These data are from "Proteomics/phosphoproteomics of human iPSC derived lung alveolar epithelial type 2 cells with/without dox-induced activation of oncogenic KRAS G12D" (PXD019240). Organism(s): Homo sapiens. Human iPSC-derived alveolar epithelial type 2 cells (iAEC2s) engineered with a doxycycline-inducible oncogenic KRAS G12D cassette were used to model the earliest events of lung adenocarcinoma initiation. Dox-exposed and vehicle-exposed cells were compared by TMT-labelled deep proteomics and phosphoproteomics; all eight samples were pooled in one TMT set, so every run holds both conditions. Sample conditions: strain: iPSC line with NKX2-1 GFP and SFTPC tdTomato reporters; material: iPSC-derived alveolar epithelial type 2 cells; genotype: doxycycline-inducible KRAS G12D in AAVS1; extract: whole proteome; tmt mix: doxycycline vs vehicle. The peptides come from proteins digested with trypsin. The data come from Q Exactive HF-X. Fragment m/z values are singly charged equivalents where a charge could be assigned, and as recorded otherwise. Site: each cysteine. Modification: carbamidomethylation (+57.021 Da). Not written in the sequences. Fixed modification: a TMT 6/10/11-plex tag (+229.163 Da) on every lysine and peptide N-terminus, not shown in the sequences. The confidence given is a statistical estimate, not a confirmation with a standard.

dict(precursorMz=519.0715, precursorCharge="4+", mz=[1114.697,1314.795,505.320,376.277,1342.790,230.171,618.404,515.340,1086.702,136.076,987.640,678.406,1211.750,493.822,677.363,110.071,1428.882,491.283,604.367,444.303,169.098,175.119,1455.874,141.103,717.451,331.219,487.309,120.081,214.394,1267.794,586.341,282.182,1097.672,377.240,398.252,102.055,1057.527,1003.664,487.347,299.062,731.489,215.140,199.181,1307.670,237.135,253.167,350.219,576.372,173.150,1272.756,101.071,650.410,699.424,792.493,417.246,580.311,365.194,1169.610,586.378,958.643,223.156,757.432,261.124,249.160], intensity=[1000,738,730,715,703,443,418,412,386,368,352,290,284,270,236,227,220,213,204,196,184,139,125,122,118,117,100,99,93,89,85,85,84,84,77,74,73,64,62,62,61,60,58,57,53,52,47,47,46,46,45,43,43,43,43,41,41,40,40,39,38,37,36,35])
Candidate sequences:
1. FNLILRQPMILEK: almost certain
Mass error: -0.8 ppm; Share of listed intensity explained: 62%; Bonds covered: 11 of 12; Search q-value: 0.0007; Protein match: Elongation factor Tu, mitochondrial (TUFM, P49411); Position in protein: 409-421; Organism: Homo sapiens; Residues the ladder does not order: L5-R6
Marked peaks:
immonium Q: 101.07
immonium E: 102.06
immonium F: 120.08
cleaved tag: 230.17
y2++: 253.17
y1: 376.28
b1: 377.24
int LRQ: 398.25
y2-H2O: 487.31
b2: 491.28
b6++: 493.82
y2: 505.32
a3: 576.37
b3: 604.37
y3: 618.40
b4: 717.45
y4: 731.49
a7: 1086.70
b7-NH3: 1097.67
b7: 1114.70
b8: 1211.75
a9: 1314.80
b9: 1342.79
b10: 1455.87